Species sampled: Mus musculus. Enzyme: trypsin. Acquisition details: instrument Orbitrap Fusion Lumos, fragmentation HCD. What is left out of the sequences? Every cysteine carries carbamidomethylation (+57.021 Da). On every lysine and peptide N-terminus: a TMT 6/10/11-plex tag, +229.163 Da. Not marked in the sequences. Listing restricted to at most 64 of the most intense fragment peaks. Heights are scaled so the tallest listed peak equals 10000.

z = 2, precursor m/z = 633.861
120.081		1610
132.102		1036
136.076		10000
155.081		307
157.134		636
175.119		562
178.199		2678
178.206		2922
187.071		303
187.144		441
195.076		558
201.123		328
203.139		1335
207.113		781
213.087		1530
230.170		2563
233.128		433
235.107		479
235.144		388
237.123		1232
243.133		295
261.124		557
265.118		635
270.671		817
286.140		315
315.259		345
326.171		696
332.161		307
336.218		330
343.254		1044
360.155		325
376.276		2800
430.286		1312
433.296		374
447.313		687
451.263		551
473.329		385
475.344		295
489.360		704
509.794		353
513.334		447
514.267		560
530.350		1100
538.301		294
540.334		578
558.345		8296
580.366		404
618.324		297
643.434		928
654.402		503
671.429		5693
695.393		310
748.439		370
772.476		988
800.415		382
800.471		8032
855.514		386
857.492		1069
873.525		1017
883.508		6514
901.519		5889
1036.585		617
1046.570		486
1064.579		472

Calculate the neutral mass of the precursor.
The neutral mass is 1265.707 Da, from (m/z − 1.00728) × 2.

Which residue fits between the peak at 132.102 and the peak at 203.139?
The gap equals 71.037 and corresponds to alanine (A), which has a residue mass of 71.037.

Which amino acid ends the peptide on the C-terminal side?
It is leucine or isoleucine (L/I).

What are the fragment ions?
132.102 [y1 +I]; 203.139 [y2 +A]; 343.254 [b1 +L]; 430.286 [b2 +S]; 558.345 [b3 +Q]; 671.429 [b4 +L]; 800.471 [b5 +E]; 901.519 [b6 +T]; 1064.579 [b7 +Y]; 540.334 [b3-H2O]; 654.402 [b4-NH3]; 883.508 [b6-H2O]; 1046.570 [b7-H2O]; 315.259 [a1]; 530.350 [a3]; 643.434 [a4]; 772.476 [a5]; 873.525 [a6]; 1036.585 [a7]; 207.113 [YA-CO internal]; 235.107 [YA internal]; 237.123 [TY-CO internal]; 243.133 [LE internal]; 265.118 [TY internal]; 136.076 [immonium Y]; 230.170 [cleaved tag]

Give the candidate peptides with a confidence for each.
LSQLETYAI
Chance of being right: 0.99

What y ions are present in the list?
y1 and y2.

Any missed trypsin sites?
No missed cleavages.

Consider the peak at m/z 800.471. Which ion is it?
The peak at m/z 800.471 is assigned to b5, which represents the first 5 residues (LSQLE), charge 1+.